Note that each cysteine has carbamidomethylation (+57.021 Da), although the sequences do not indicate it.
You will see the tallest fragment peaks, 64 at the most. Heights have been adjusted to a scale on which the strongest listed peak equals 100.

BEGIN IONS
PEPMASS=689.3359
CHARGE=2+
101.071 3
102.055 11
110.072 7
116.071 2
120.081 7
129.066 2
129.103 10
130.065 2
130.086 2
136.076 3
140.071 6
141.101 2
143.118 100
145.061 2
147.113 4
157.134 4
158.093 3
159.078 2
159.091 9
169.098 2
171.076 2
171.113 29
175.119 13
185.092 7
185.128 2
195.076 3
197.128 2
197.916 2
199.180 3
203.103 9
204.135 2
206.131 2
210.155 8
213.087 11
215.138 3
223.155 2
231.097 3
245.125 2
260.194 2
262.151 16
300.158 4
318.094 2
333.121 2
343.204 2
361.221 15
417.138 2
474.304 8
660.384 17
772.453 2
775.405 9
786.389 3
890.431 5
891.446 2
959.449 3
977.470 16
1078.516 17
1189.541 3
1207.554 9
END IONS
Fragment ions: 175.12 y1 +R; 262.15 y2 +S; 361.22 y3 +V; 474.30 y4 +I; 660.38 y5 +W; 775.41 y6 +D; 890.43 y7 +D; 977.47 y8 +S; 1078.52 y9 +T; 1207.55 y10 +E; 171.11 b2 +GI; 300.16 b3 +E; 158.09 y1-NH3; 245.13 y2-NH3; 1189.54 y10-H2O; 143.12 a2; 203.10 ET-CO internal; 213.09 ET-H2O internal; 231.10 ET internal; 318.09 SDD internal; 417.14 DDW internal; 102.06 Imm-E; 159.09 Imm-W
Leading candidate: GIETSDDWIVSR - 99%
Modified residues: none
Mass error: +0.0 ppm
Intensity explained: 73%
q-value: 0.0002
Source protein: Beta-ketoacyl-[acyl-carrier-protein] synthase III (fabH, Q0K8L9)
Location: 32-43
Residues the ladder does not order: G1-I2

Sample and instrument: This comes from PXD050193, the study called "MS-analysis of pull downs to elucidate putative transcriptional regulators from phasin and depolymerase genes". Taxon: Cupriavidus necator H16. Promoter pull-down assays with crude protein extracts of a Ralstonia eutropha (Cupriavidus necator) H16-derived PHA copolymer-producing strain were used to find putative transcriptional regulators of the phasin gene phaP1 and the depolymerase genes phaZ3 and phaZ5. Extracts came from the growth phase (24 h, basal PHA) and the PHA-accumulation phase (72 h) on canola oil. Sample conditions: strain: Re2058/pCB113 (derived from H16); material: promoter pull-down eluate from crude protein extract; medium: mineral salts medium with canola oil and urea; treatment: promoter DNA pull-down. Proteins were cut into peptides with trypsin. Measurements were performed with Q Exactive HF as the instrument. Fragments with a clear isotope pattern were recalculated as singly charged ions.